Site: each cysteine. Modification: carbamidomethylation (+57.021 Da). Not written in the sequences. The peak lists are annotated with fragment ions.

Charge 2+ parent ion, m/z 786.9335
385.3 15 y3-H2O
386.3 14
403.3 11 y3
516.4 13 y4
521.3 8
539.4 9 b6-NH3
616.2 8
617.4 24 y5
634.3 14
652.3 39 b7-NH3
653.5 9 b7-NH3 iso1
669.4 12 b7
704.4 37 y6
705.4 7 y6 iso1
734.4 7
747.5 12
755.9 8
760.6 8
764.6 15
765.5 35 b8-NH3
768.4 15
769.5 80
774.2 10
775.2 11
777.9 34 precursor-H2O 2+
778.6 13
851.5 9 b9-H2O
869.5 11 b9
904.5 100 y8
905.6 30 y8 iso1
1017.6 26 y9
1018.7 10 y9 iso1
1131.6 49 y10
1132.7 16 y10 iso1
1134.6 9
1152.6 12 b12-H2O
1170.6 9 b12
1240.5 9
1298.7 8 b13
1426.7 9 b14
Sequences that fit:
1) GPSSLNILSSTIQQK, 0.99
Molecular formula: C67H117N19O24; Mass error: +0.4 ppm; Intensity explained: 69%; Backbone bonds with an ion: 9 of 14; Taxon: Saccharomyces cerevisiae; Neutral mass: 1571.852 Da

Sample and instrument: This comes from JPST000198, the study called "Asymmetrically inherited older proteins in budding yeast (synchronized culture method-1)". Species: Saccharomyces cerevisiae. Conditions of this sample: material: mother cells; treatment: alpha-factor synchronization; time: one cell cycle after G1 release; fraction: fraction 23. Digest: trypsin. Source instrument: LTQ Orbitrap. Fragments were measured at unit resolution, so match them within 0.5 m/z.